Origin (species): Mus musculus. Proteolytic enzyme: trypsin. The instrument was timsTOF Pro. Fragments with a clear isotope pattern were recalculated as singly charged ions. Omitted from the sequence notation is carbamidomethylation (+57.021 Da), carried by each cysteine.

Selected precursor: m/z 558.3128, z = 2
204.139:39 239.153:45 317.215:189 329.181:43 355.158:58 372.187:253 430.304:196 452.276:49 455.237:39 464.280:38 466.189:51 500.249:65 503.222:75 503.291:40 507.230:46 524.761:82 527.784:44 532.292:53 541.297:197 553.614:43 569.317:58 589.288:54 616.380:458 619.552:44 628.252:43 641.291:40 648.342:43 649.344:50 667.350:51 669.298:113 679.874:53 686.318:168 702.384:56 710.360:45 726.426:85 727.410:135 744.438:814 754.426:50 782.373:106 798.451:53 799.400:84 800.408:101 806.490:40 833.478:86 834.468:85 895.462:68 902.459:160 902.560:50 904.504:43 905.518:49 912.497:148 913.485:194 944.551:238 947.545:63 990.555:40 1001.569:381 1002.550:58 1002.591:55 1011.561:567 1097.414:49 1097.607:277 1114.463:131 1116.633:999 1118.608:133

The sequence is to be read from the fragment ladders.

At charge 2+, a precursor m/z of 558.3128 gives a neutral mass of 1114.611 Da.

Take water plus a proton (19.018) as the start and read the y series from the C-terminus:
y 317.215: +298.197 = unidentified residues
y 430.304: +113.089 = L/I
y 616.380: +186.076 = W
y 744.438: +128.058 = Q
y 944.551: +200.113 = a gap (could be L/I + S, or T + V, in either order)
y 1001.569: +57.018 = G
Difference between MH+ and the last y ion: 114.05 = N

The b series is read from the N-terminus and starts from a proton (1.007):
b 372.187: +371.180 = unidentified residues
b 500.249: +128.062 = Q
b 686.318: +186.069 = W
b 799.400: +113.082 = L/I
b 912.497: +113.097 = L/I
Difference between MH+ less water and the last b ion: 185.11 = a gap (could be G + K, in either order)

Sequence with mass gaps: NG[200.113]QWLL[185.11]. L is written for L/I.

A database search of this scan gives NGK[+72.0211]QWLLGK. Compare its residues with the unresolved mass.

200.113: K[+72.0211], 200.116 by calculation
185.11: GK, 185.116 by calculation
Total: 1114.613 Da calculated, 1114.611 Da from the precursor.

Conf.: 90%
Ions assigned: 744.438 y6, 616.380 y5, 1001.569 y8, 372.187 b3, 944.551 y7, 430.304 y4, 317.215 y3, 686.318 b5, 912.497 b7, 727.410 y6-NH3, 669.298 b5-NH3, 782.373 b6-NH3, 799.400 b6, 895.462 b7-NH3, 500.249 b4, 355.158 b3-NH3, 329.181 internal K[+72.0211]Q